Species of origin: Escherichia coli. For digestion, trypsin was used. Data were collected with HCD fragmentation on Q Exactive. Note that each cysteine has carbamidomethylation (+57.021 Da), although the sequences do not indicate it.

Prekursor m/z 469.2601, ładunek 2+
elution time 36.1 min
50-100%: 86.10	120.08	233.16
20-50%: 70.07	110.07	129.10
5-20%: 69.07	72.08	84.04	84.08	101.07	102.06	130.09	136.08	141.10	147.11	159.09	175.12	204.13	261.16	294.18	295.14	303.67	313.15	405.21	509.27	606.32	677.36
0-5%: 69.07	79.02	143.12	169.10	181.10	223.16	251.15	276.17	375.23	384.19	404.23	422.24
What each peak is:
- 147.11: y1 +K
- 294.18: y2 +F
- 422.24: y3 +Q
- 509.27: y4 +S
- 606.32: y5 +P
- 303.67: y5 2+
- 677.36: y6 +A
- 261.16: b2 +FI
- 129.10: y1-H2O
- 130.09: y1-NH3
- 276.17: y2-H2O
- 404.23: y3-H2O
- 405.21: y3-NH3
- 233.16: a2
- 141.10: internal-AP-CO
- 169.10: internal-AP
- 295.14: internal-PSQ-H2O
- 313.15: internal-PSQ
- 384.19: internal-APSQ
- 70.07: imm(P)
- 84.04: imm(Q-NH3)
- 84.08: imm(K-NH3)
- 86.10: imm(L/I)
- 101.07: imm(Q)
- 120.08: imm(F)
Likeliest peptide: FIAPSQFK
ID confidence: high, 99%
Modified residues: none | Elemental formula: C46H68N10O11 | Calculated monoisotopic mass: 936.5069 Da | Precursor mass error: -1.3 ppm | Share of listed intensity explained: 80% | Cleavages seen: 6 of 7 | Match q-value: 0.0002 | Protein: Nickel-binding periplasmic protein (nikA, P33590) | Residues: 163-170 | Observed mass: 936.506 Da | Stretches of unproven order: F1-I2